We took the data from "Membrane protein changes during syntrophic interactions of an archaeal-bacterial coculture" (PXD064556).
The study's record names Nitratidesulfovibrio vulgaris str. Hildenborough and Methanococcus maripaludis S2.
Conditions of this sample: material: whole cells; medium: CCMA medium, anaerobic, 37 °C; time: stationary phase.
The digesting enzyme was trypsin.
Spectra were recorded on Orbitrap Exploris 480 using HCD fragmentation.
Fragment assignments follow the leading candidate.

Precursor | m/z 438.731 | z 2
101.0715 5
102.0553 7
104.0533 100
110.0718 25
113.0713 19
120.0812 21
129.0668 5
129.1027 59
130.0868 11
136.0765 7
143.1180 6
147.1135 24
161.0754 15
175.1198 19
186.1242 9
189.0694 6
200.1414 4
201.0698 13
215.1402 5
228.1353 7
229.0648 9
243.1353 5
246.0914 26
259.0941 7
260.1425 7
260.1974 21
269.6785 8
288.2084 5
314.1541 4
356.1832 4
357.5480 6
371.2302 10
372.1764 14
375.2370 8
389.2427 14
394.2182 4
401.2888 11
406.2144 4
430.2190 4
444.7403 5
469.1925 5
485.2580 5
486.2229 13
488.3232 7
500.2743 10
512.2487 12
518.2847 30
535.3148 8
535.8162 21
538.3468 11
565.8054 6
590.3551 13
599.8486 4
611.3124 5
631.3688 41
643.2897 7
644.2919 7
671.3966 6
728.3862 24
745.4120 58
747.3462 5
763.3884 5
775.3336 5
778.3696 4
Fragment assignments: 147.1135 is y_1 +K | 260.1974 is y_2 +I | 389.2427 is y_3 +E | 518.2847 is y_4 +E | 631.3688 is y_5 +I | 745.4120 is y_6 +N | 246.0914 is b_2 +MN | 129.1027 is y_1-H2O | 130.0868 is y_1-NH3 | 371.2302 is y_3-H2O | 500.2743 is y_4-H2O | 728.3862 is y_6-NH3 | 229.0648 is b_2-NH3 | 430.2190 is parent-NH3^2 | 200.1414 is NI-CO internal | 215.1402 is IE-CO internal | 228.1353 is NI internal | 243.1353 is IE internal | 259.0941 is EE internal | 372.1764 is IEE internal | 486.2229 is NIEE internal | 102.0553 is immonium E | 104.0533 is immonium M
Peptide call: MNIEEIK
Match confidence: 0.99
Close rivals: none close
Share of listed intensity explained: 59%
Protein match: ABC transporter ATPase subunit (MMP0272, Q6M0J8)
Organism: Methanococcus maripaludis
Residues whose order the peaks leave open: none